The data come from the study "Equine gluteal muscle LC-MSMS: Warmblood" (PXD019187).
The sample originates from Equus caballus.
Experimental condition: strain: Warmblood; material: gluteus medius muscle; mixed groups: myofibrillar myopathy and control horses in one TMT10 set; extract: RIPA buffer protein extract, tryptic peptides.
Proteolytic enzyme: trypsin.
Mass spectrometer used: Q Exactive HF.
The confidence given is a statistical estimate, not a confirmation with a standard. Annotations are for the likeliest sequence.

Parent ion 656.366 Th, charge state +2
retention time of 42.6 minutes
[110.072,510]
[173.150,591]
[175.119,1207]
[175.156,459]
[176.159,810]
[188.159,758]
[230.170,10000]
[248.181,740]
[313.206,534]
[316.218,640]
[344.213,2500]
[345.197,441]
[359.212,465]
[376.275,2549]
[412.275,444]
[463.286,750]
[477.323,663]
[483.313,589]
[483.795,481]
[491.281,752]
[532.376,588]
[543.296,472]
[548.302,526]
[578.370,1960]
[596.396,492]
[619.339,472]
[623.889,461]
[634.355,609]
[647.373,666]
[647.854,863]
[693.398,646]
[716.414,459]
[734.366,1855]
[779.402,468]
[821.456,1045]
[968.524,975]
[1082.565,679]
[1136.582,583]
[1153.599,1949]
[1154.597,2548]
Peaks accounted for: y1 +K(tmt) 376.275; y2 +T 477.323; y3 +T 578.370; y4 +D 693.398; y6 +GA 821.456; y7 +F 968.524; b1 +(tmt)-N 344.213; b2 +F 491.281; b3 +G 548.302; b4 +A 619.339; b5 +D 734.366; a1 316.218; a2 463.286; p-NH3++ 647.854; tag ion 230.170
What it could be: {"(tmt)-NFGADTTK(tmt)": "99%"}
Mods: a TMT 6/10/11-plex tag on the N-terminus and a TMT 6/10/11-plex tag on K8
Calculated mass: 1310.7236 Da
Share of listed intensity explained: 59%
Backbone bonds with an ion: 7 of 7
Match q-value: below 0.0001
Residues whose order the peaks leave open: none